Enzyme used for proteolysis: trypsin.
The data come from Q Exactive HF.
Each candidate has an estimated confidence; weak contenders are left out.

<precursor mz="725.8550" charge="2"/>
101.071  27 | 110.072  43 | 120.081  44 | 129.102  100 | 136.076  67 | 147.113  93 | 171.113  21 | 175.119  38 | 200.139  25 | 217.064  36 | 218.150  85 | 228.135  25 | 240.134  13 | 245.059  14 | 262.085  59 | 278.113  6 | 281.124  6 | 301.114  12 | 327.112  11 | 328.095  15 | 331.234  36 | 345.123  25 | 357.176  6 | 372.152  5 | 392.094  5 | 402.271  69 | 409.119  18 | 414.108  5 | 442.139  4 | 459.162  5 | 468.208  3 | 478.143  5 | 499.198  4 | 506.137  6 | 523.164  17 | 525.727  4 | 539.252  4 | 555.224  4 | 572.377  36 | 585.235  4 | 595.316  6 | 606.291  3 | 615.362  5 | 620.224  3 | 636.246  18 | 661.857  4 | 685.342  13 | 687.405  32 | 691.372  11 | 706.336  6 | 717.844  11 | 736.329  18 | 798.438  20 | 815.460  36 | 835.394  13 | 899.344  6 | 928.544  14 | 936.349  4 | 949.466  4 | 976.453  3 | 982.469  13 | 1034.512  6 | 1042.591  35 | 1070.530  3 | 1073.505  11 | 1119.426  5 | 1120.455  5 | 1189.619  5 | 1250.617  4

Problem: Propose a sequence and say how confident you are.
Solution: M(+15.99)NM(+15.99)NLQDGIALAK (near certain, 99%)

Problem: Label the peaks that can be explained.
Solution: 147.113 = y1, 218.150 = y2, 331.234 = y3, 402.271 = y4, 572.377 = y6, 687.405 = y7, 815.460 = y8, 928.544 = y9, 1042.591 = y10, 1189.619 = y11, 595.316 = y11^2+, 262.085 = b2, 409.119 = b3, 523.164 = b4, 636.246 = b5, 936.349 = b8, 129.102 = y1-H2O, 200.139 = y2-H2O, 798.438 = y8-NH3, 245.059 = b2-NH3, 345.123 = b3-CH4SO, 392.094 = b3-NH3, 459.162 = b4-CH4SO, 506.137 = b4-NH3, 171.113 = GI internal, 228.135 = NL internal, 301.114 = QDG internal, 357.176 = LQD internal, 101.071 = imm Q

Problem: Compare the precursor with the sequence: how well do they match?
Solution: Expected m/z 725.8551; deviation -0.1 ppm.